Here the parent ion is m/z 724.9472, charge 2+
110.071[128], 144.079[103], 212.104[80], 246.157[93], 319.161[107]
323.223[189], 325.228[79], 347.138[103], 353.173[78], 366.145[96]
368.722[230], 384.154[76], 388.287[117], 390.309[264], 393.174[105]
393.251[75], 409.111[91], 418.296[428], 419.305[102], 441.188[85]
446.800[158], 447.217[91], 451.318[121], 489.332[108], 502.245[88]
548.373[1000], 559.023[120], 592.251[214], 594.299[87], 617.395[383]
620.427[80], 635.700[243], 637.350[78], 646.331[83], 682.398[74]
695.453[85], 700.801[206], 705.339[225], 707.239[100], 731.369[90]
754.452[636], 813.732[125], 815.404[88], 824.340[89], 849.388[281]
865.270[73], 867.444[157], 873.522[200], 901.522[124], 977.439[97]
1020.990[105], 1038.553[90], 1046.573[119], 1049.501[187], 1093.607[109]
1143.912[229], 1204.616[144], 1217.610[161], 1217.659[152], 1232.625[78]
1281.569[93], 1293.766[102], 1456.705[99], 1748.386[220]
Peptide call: [TMTpro]-LAQHFPK[TMTpro]
Assignment confidence: 0.99
Elemental formula: C56[13C]14H111N13[15N]4O15
Explained intensity: 36%
Bond coverage: 6 of 6
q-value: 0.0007
Protein: Serine/threonine-protein kinase TBK1 (TBK1, Q9UHD2)
Taxon: Homo sapiens
Order not fixed by the main ion series: none
Labelled peaks:
110.071[128] [imm(H)], 144.079[103] [?], 212.104[80] [?], 246.157[93] [?], 319.161[107] [?]
323.223[189] [?], 325.228[79] [?], 347.138[103] [?], 353.173[78] [?], 366.145[96] [?]
368.722[230] [b4-H2O^2], 384.154[76] [?], 388.287[117] [?], 390.309[264] [a1], 393.174[105] [?]
393.251[75] [?], 409.111[91] [?], 418.296[428] [b1], 419.305[102] [?], 441.188[85] [?]
446.800[158] [?], 447.217[91] [?], 451.318[121] [y1], 489.332[108] [b2], 502.245[88] [?]
548.373[1000] [y2], 559.023[120] [?], 592.251[214] [?], 594.299[87] [?], 617.395[383] [b3]
620.427[80] [?], 635.700[243] [?], 637.350[78] [?], 646.331[83] [?], 682.398[74] [?]
695.453[85] [?], 700.801[206] [?], 705.339[225] [?], 707.239[100] [?], 731.369[90] [?]
754.452[636] [b4], 813.732[125] [?], 815.404[88] [?], 824.340[89] [?], 849.388[281] [?]
865.270[73] [?], 867.444[157] [?], 873.522[200] [a5], 901.522[124] [b5], 977.439[97] [?]
1020.990[105] [?], 1038.553[90] [?], 1046.573[119] [?], 1049.501[187] [?], 1093.607[109] [?]
1143.912[229] [?], 1204.616[144] [?], 1217.610[161] [?], 1217.659[152] [?], 1232.625[78] [?]
1281.569[93] [?], 1293.766[102] [?], 1456.705[99] [?], 1748.386[220] [?]

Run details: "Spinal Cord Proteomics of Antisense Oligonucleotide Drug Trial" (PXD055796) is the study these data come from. The sample was sourced from Homo sapiens. Sample details: run type: fraction series; material: spinal cord tissue; extract: high-pH reversed-phase peptide fraction; fraction: 23. Enzymatic digestion was performed using trypsin. Mass spectrometer: Orbitrap Astral. Fragmentation method: HCD.